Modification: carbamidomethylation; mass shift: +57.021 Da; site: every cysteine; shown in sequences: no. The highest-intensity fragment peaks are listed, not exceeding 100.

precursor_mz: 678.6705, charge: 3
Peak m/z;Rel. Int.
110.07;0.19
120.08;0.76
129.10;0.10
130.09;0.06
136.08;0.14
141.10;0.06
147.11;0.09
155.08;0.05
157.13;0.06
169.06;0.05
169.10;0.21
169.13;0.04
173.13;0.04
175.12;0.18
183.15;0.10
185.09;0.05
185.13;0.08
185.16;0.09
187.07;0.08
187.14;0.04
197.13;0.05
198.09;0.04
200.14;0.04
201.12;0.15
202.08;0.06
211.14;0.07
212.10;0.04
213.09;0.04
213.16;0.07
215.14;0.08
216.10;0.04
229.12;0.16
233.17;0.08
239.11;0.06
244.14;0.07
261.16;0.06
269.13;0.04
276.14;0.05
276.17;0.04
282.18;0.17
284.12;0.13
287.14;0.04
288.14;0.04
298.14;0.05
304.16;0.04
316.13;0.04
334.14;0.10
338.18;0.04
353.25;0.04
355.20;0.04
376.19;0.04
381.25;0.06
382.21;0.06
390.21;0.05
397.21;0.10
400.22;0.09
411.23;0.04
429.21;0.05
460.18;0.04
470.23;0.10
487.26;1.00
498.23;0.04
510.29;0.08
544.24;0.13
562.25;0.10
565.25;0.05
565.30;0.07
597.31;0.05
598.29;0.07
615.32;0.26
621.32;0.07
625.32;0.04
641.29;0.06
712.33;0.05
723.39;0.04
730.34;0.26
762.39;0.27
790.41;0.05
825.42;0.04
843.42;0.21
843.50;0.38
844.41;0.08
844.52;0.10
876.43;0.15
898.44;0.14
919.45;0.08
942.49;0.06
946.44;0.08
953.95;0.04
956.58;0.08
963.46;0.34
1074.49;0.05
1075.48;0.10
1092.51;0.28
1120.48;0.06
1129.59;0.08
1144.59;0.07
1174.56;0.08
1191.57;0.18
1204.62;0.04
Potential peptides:
1. EGFLDPAIVESNFQPNTR [99%]
Modified residues: none
Monoisotopic mass: 2032.9854 Da
Precursor mass error: +2.1 ppm
Matched intensity: 69%
Cleavages seen: 14 of 17
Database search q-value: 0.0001
Source protein: cysteine desulfurase (GQ588_12655, A0A857DLF7)
Protein's organism: Dehalobacter restrictus
Measured neutral mass: 2032.990 Da
Peak identities: imm. F 120.08 | int PA-28 141.10 | int AI-28 157.13 | b2-18 169.06 | int PA 169.10 | y1 175.12 | int DP-28 185.09 | int AI 185.13 | int IV-28 185.16 | b2 187.07 | int NT-18 198.09 | int LD-28 201.12 | int SN 202.08 | int PN 212.10 | int DP 213.09 | int IV 213.16 | int NT 216.10 | int LD 229.12 | int FL-28 233.17 | y4(2+) 244.14 | int FL 261.16 | int FQ 276.14 | y2 276.17 | int PAI 282.18 | int DPA 284.12 | b3-18 316.13 | b3 334.14 | int FLD 376.19 | int PAIV 381.25 | y3 390.21 | int LDPA 397.21 | b4-18 429.21 | y4-17 470.23 | y4 487.26 | int PAIVE 510.29 | b5-18 544.24 | b5 562.25 | y5-18 597.31 | y5-17 598.29 | y5 615.32 | b6-18 641.29 | b7-18 712.33 | b7 730.34 | y6 762.39 | b8-18 825.42 | b8 843.42 | y7 876.43 | b9 942.49 | y8-17 946.44 | y8 963.46 | y9-18 1074.49 | y9-17 1075.48 | y9 1092.51 | y10-17 1174.56 | y10 1191.57

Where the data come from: The origin of the sample is Dehalobacter restrictus. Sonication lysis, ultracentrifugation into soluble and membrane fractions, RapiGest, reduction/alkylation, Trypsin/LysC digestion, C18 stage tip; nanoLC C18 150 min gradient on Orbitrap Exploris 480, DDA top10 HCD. Protease: trypsin. Measured on Orbitrap Exploris 480 (HCD).